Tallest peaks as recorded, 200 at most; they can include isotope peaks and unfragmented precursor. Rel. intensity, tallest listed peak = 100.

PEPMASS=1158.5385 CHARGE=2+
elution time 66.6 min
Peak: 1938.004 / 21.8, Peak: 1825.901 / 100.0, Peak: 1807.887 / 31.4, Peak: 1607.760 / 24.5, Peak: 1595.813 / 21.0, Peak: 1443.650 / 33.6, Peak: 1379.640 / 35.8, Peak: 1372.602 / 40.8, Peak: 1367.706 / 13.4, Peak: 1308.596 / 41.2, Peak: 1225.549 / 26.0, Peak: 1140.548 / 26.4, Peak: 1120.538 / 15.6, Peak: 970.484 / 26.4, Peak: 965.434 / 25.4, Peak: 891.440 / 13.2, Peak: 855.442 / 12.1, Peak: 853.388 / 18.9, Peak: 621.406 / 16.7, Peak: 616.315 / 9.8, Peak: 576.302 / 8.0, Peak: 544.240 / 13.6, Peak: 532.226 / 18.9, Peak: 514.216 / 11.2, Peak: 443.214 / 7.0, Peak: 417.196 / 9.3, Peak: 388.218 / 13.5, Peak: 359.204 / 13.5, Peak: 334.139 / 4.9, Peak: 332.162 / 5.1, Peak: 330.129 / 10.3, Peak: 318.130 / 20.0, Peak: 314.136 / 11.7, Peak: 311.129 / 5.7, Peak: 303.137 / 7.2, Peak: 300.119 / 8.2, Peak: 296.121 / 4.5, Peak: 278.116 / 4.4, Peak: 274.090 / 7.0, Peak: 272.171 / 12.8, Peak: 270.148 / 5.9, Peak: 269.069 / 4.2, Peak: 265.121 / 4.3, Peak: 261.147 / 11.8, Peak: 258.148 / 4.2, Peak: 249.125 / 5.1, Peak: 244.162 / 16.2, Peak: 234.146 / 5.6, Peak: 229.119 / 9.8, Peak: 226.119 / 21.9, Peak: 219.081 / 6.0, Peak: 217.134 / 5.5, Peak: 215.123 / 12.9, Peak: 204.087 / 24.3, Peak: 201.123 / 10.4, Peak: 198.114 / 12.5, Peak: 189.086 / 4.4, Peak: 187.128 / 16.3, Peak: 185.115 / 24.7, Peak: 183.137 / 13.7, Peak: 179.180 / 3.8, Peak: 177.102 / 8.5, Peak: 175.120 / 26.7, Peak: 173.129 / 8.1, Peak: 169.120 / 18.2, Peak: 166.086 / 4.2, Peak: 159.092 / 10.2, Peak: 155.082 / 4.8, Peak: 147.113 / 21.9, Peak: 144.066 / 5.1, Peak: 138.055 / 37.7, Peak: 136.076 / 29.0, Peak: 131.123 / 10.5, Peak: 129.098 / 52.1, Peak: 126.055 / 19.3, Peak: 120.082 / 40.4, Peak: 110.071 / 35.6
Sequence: TTDVDIDIAFLM[+15.9949]DSSESTSPR (prob. 0.99)
PTMs: oxidation on M12 | Elemental formula: C96H154N24O40S | Theoretical neutral mass: 2315.0475 Da | Matched intensity: 28% | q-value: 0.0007 | Protein: Collagen alpha-3(VI) chain (EOD39_2079, A0A444U4C8) | Observed mass: 2315.062 Da | Specificity: one end was not made by the enzyme | Residues the ladder does not order: T1-D3, I6-I8, L11-M12, D13-T18
Assigned peaks: 120.082 (immonium F), 175.120 (y1), 272.171 (y2), 300.119 (b3-H2O), 318.130 (b3), 330.129 (int. DVD), 359.204 (y3), 417.196 (b4), 443.214 (int. DVDI), 514.216 (b5-H2O), 532.226 (b5), 965.434 (y9), 1225.549 (y11), 1372.602 (y12), 1379.640 (y13-CH4SO), 1443.650 (y13), 1607.760 (y15-CH4SO)

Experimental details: Sample species: Acipenser baerii. Recorded for this sample: material: seminal plasma; treatment: LH-RH injection. Digested with trypsin. The experiment used Orbitrap Exploris 480 as its mass spectrometer.